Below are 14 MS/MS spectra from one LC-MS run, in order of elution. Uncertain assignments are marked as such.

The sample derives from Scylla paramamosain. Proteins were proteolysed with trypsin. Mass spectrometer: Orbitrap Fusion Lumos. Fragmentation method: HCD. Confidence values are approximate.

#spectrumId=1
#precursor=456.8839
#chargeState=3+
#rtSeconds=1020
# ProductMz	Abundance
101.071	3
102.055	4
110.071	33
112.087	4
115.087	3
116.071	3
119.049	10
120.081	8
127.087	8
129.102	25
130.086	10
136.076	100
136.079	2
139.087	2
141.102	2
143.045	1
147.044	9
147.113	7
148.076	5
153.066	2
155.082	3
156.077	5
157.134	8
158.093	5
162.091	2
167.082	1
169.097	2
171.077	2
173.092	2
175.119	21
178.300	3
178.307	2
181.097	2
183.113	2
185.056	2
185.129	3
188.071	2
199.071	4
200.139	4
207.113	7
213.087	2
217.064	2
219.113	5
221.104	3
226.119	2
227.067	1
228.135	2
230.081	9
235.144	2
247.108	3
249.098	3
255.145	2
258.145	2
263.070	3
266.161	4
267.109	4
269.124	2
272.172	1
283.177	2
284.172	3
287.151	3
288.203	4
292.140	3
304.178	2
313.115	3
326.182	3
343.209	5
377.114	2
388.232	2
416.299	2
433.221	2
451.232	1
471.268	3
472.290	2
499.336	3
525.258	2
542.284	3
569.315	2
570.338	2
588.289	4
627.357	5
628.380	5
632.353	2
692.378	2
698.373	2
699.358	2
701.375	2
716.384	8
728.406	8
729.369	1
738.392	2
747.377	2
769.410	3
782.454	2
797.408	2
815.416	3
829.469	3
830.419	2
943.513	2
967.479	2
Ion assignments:
y1: 147.113
y2: 284.172
y3^2: 207.113
y4: 569.315
y5: 716.384
y6: 829.469
y7: 943.513
y1-H2O: 129.102
y1-NH3: 130.086
y2-H2O: 266.161
y5-H2O: 698.373
y5-NH3: 699.358
b2-CH4SO: 247.108
internal M[+15.9949]DN: 377.114
internal FRE: 433.221
immonium E: 102.055
immonium H: 110.071
immonium R-NH3: 112.087
immonium F: 120.081
immonium Y: 136.076
Likeliest peptide: YM[+15.9949]DNIFREHK (0.95)
Explained intensity: 47%

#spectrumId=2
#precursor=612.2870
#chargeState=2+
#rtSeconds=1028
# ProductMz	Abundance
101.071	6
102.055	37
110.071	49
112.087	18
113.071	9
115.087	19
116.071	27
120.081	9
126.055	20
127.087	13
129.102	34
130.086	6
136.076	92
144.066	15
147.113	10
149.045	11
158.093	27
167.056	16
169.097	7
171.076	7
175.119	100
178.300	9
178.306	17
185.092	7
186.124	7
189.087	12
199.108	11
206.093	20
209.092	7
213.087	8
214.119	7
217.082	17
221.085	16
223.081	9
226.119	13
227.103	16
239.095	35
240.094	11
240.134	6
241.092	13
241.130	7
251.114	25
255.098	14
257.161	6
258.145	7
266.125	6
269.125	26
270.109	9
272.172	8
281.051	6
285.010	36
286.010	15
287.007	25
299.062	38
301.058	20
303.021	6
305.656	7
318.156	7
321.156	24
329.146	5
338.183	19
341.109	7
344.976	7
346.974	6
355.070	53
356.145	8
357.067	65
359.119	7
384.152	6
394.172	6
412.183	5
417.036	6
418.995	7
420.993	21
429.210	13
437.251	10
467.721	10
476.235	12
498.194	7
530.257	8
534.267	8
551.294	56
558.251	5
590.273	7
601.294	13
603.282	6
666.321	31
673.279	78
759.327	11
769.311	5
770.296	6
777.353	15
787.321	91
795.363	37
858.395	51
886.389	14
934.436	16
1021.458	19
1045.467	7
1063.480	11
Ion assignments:
y1: 175.119
y2: 338.183
y3: 437.251
b2: 217.082
b7: 787.321
b8: 886.389
y1-NH3: 158.093
y2-NH3: 321.156
y4-H2O: 534.267
b7-H2O: 769.311
b7-NH3: 770.296
a1: 102.055
a2: 189.087
a7: 759.327
a8: 858.395
parent-H2O^2: 603.282
immonium R-NH3: 112.087
immonium Y: 136.076
Likeliest peptide: ESDPRSDVYR (0.35)

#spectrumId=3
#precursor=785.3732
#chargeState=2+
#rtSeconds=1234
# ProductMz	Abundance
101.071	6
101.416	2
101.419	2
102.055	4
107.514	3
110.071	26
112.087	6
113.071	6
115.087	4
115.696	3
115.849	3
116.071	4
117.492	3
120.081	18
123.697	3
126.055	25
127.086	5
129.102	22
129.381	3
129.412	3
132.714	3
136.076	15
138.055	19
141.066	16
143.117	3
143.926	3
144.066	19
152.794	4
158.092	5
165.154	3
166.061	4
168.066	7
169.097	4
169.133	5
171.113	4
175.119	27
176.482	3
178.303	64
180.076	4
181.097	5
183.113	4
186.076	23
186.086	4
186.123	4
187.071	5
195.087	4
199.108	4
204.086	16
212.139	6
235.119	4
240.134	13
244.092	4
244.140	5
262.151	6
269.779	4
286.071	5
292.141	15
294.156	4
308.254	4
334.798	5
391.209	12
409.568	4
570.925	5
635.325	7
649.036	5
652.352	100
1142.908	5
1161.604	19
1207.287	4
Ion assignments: -
Likeliest peptide: not identified

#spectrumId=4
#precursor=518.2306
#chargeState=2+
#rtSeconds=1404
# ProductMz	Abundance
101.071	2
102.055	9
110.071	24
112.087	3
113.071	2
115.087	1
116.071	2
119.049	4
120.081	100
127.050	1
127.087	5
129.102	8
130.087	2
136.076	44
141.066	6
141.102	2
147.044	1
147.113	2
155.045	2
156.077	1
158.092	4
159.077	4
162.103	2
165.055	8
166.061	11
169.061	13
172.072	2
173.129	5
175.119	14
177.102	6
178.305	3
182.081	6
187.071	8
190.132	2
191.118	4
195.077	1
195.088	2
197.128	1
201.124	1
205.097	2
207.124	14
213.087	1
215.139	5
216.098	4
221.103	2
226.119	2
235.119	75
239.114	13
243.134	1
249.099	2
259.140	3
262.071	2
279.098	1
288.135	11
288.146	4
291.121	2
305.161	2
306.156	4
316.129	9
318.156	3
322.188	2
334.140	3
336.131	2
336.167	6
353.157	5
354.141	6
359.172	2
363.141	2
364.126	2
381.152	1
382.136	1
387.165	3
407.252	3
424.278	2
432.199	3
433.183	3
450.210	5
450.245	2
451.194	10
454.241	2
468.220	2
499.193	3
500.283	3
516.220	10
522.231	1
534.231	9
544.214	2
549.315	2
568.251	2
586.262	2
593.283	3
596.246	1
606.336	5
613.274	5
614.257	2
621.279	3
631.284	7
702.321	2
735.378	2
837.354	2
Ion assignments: -
Likeliest peptide: not identified

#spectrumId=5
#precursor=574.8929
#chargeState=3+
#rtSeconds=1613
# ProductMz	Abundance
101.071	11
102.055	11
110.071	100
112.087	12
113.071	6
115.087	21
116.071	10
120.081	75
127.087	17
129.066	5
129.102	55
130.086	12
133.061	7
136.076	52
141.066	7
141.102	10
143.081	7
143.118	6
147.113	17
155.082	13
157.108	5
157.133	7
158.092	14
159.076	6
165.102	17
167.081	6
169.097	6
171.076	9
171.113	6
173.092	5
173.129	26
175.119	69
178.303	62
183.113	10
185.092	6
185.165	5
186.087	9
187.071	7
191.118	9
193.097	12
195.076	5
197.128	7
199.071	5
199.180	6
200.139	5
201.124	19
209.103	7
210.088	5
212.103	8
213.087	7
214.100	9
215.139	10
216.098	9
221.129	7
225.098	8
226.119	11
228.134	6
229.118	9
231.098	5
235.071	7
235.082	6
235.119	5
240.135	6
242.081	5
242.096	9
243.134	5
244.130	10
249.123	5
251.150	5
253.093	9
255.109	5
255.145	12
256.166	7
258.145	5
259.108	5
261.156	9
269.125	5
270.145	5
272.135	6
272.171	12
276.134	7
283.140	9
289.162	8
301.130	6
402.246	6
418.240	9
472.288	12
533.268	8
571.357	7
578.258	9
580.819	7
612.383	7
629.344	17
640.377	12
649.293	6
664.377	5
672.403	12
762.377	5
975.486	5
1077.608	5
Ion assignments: -
Likeliest peptide: no confident match

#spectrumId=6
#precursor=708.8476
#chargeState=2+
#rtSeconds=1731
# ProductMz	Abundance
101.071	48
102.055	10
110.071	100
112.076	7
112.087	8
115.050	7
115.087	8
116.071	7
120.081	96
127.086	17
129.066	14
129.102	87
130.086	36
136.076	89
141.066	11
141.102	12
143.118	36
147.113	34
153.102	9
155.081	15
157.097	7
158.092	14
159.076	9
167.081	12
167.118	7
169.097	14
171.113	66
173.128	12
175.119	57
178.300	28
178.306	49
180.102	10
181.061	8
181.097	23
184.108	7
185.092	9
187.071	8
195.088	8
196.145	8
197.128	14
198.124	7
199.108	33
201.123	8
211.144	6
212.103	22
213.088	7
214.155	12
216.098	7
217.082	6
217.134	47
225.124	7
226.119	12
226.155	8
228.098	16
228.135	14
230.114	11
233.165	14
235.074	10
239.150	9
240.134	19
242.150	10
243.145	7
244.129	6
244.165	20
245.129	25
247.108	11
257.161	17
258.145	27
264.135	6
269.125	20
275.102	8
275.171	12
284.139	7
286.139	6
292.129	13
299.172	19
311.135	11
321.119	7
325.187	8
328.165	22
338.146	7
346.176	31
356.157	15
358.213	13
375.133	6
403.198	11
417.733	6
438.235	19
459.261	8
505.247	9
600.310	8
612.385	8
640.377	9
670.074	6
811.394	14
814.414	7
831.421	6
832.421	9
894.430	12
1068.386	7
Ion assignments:
y1: 147.113
y2: 275.171
y3: 438.235
y7: 811.394
b2: 199.108
b3: 346.176
b4: 459.261
y1-H2O: 129.102
y1-NH3: 130.086
y2-H2O: 257.161
y2-NH3: 258.145
y8-CH4SO: 894.430
b2-H2O: 181.097
b3-H2O: 328.165
a2: 171.113
internal PFL: 358.213
internal PFLM[+15.9949]: 505.247
immonium Q: 101.071
immonium F: 120.081
immonium Y: 136.076
Likeliest peptide: TPFLM[+15.9949]SGTQYQK (0.90)
Explained intensity: 39%

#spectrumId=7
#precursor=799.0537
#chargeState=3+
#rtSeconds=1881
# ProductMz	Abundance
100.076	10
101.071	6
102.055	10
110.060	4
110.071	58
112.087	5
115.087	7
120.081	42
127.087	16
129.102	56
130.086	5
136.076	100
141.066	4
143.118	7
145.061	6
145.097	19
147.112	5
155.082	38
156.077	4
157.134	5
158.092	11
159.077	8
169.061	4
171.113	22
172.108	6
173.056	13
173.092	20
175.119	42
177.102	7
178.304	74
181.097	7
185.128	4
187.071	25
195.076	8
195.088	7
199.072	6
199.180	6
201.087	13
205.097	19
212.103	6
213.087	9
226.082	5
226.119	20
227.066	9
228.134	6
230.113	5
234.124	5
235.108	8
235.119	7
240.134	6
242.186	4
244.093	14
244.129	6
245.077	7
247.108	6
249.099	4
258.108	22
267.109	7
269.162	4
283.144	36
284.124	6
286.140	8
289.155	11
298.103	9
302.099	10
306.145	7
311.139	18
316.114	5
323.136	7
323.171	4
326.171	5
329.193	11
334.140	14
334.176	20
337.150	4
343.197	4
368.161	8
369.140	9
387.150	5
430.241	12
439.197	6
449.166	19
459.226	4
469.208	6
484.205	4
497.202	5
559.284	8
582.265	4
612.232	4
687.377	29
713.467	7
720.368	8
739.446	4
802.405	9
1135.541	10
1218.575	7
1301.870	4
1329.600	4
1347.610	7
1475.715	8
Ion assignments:
y1: 175.119
y3: 329.193
y4: 430.241
y5: 559.284
y6: 687.377
y7: 802.405
y10: 1135.541
b2: 173.092
b3: 244.129
y1-NH3: 158.092
y11-CH4SO: 1218.575
y12-CH4SO: 1347.610
y13-CH4SO: 1475.715
b2-H2O: 155.082
b3-H2O: 226.119
a2: 145.097
internal AEG: 258.108
internal EGE-H2O: 298.103
internal EGE: 316.114
internal GFE: 334.140
internal AEGE: 387.150
internal GFED: 449.166
immonium E: 102.055
immonium R-NH3: 112.087
immonium F: 120.081
Likeliest peptide: ATAEGEALLKEM[+15.9949]GFEDKETPGR (0.90)
Explained intensity: 31%

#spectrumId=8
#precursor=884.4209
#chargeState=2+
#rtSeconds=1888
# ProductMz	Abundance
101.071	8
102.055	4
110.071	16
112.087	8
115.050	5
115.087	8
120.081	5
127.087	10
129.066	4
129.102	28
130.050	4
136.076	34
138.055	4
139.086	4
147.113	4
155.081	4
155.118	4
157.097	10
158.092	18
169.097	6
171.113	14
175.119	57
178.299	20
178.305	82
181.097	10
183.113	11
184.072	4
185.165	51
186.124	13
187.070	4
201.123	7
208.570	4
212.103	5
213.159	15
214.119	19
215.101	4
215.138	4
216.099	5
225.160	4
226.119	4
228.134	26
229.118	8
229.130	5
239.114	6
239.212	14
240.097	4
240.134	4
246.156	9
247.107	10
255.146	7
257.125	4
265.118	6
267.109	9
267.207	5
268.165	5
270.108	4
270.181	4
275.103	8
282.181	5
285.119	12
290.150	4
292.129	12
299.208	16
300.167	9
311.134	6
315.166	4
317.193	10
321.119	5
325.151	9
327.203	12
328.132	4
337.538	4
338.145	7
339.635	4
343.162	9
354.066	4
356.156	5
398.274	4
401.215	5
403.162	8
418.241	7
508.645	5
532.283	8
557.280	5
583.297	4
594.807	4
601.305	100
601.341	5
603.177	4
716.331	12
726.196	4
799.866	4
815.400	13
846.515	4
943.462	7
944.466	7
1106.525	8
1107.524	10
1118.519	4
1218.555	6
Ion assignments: -
Likeliest peptide: no peptide assigned

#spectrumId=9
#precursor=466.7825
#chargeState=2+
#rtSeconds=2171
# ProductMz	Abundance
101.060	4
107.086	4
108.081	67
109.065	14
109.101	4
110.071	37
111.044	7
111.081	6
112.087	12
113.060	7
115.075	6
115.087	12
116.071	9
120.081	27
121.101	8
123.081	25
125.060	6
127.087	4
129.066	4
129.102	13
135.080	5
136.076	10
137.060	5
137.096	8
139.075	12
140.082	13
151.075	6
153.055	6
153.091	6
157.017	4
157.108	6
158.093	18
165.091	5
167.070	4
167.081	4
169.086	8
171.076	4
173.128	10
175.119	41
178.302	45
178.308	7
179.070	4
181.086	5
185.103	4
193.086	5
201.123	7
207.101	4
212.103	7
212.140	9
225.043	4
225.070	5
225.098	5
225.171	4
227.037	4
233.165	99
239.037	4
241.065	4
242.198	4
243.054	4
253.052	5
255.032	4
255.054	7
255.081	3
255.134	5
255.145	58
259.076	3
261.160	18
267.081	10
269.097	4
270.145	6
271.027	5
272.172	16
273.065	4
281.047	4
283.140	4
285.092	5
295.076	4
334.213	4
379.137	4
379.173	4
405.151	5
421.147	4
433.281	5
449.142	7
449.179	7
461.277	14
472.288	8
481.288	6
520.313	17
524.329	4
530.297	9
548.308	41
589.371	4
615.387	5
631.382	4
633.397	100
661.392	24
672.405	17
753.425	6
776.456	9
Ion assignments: -
Likeliest peptide: unidentified

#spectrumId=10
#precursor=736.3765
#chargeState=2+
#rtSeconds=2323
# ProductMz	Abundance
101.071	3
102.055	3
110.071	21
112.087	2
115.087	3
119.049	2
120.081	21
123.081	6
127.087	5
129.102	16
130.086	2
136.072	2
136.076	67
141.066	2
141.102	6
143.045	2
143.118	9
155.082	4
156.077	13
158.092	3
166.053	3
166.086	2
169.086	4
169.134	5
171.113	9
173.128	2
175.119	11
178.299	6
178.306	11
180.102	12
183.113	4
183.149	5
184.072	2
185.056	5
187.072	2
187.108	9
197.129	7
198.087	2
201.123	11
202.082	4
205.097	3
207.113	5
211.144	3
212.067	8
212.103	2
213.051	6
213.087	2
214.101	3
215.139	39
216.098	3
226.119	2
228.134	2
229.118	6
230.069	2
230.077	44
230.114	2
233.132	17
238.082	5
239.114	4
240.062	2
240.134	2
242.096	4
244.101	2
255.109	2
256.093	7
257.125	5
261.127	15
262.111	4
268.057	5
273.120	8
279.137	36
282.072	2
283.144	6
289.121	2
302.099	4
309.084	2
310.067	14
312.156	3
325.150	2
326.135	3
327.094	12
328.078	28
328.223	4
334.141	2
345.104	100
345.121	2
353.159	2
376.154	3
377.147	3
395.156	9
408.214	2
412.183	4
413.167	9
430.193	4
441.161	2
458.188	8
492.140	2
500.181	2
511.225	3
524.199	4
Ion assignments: -
Likeliest peptide: no confident match

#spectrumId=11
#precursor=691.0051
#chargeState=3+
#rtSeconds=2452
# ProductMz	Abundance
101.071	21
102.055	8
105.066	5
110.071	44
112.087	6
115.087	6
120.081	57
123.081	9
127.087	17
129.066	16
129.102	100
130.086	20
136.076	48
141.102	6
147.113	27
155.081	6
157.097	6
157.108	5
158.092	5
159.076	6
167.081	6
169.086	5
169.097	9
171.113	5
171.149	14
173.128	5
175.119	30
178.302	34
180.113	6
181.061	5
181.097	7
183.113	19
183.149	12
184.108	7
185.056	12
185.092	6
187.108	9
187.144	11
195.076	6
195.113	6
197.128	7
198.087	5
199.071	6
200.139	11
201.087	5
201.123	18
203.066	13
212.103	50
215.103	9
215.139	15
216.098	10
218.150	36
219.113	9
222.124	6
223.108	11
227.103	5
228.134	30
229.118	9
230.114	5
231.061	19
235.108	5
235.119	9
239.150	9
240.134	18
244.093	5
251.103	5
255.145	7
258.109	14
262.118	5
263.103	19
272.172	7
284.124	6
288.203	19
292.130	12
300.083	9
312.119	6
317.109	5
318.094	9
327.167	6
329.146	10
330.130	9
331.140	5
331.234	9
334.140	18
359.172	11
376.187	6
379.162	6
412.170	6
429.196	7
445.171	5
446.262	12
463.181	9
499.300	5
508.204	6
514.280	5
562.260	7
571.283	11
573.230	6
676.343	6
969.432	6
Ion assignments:
y1: 147.113
y2: 218.150
y3: 331.234
y4: 446.262
b2: 129.066
b3: 228.134
y1-H2O: 129.102
y1-NH3: 130.086
y2-NH3: 201.123
a2: 101.071
a3: 200.139
internal DDS-H2O: 300.083
internal DDS: 318.094
internal QEA: 329.146
internal VDD: 330.130
internal AFD: 334.140
internal FDI: 376.187
internal SYQ: 379.162
internal VVDD: 429.196
internal EAFD: 463.181
internal SYQE: 508.204
immonium E: 102.055
immonium F: 120.081
immonium Y: 136.076
Likeliest peptide: AGVVDDSQKSYQEAFDIAK (0.90)
Explained intensity: 40%

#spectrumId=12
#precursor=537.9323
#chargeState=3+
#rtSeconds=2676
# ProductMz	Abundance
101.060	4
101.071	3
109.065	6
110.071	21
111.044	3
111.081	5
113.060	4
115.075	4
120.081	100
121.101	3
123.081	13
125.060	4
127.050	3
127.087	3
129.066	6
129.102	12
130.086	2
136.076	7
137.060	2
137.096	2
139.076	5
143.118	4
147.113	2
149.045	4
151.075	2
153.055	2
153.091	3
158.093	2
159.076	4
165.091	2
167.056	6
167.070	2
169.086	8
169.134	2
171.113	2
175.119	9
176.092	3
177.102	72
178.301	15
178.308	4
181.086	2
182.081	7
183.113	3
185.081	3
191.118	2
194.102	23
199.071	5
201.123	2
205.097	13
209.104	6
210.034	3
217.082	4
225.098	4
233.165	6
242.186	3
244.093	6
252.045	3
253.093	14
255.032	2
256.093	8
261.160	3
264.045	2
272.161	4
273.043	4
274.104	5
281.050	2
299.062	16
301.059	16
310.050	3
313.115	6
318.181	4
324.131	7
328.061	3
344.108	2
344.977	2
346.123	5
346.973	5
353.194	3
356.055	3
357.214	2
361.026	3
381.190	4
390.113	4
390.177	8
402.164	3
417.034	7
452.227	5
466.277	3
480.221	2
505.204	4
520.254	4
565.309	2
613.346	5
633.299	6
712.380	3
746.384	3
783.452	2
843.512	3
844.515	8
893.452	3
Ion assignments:
y1: 182.081
y3: 390.177
y4: 505.204
y5: 633.299
y6: 746.384
y7: 893.452
b2: 205.097
a2: 177.102
internal AGD: 244.093
internal GDT-H2O: 256.093
internal TGL: 272.161
internal GDT: 274.104
internal GLF: 318.181
internal DHA: 324.131
internal IKD: 357.214
internal KDH: 381.190
internal KDHA: 452.227
immonium H: 110.071
immonium F: 120.081
immonium Y: 136.076
Likeliest peptide: GFAGDTGLFIKDHAY (0.90)
Explained intensity: 44%

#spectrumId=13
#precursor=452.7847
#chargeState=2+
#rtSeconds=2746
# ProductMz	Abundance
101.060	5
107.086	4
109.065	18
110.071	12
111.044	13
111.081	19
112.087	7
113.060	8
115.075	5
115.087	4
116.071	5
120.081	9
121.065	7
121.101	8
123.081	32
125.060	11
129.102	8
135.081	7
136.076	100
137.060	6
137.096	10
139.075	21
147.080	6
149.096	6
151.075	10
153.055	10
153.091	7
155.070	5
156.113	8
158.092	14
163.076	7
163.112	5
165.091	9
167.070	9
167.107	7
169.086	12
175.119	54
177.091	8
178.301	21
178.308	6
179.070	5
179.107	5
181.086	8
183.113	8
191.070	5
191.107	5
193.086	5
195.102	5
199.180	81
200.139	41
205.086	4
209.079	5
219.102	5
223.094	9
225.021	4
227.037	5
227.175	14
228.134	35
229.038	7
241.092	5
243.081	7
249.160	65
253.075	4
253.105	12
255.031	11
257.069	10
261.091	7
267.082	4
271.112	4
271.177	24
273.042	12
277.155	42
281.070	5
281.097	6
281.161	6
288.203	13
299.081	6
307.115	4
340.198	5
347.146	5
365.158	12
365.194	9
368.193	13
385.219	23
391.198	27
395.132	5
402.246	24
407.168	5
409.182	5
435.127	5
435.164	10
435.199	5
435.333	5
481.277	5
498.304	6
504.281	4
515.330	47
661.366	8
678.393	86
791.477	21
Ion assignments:
y1: 175.119
y2: 288.203
y3: 402.246
y4: 515.330
y5: 678.393
y6: 791.477
b2: 227.175
y1-NH3: 158.092
y2-NH3: 271.177
y3-NH3: 385.219
y4-NH3: 498.304
y5-NH3: 661.366
a2: 199.180
internal YLN: 391.198
internal LYLN: 504.281
immonium R-NH3: 112.087
immonium Y: 136.076
Likeliest peptide: LLYLNIR (0.95)
Explained intensity: 41%

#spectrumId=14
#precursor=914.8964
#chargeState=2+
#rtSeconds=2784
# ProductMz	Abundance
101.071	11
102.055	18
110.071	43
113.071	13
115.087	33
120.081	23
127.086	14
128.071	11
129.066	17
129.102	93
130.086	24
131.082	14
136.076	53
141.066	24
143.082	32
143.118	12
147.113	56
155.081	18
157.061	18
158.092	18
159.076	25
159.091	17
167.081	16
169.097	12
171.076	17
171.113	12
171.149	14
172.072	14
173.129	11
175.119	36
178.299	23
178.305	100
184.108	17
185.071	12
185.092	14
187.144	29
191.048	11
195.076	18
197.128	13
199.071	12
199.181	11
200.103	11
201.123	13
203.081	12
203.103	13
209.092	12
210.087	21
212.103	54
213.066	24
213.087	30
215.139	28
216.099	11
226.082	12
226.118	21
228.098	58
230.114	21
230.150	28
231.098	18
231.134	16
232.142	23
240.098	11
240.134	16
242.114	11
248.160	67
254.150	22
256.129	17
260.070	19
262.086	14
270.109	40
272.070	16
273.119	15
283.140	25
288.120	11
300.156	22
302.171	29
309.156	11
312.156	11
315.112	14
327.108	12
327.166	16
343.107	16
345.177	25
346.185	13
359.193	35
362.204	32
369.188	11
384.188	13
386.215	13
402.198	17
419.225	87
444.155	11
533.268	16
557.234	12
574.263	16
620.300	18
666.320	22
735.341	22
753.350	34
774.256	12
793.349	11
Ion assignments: -
Likeliest peptide: no confident match